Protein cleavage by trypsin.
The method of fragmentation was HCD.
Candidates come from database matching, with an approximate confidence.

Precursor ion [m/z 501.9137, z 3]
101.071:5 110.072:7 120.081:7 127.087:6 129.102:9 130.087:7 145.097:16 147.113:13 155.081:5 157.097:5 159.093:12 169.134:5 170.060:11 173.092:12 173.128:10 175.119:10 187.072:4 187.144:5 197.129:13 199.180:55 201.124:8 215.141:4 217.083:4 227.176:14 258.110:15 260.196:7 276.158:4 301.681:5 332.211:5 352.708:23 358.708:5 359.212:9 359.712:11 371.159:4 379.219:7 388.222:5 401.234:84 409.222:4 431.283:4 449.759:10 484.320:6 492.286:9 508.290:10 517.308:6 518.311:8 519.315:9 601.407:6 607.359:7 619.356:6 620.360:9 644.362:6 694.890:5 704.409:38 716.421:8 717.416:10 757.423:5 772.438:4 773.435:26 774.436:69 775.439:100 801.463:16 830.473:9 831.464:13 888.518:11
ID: WDADTC[Carbamidomethyl]ELRPIK (60%)
Neutral mass: 1502.719 Da
Annotation: y(1)-H2O (129.10), y(1)-NH3 (130.09), y(1) (147.11), Imm-W (159.09), y(2) (260.20)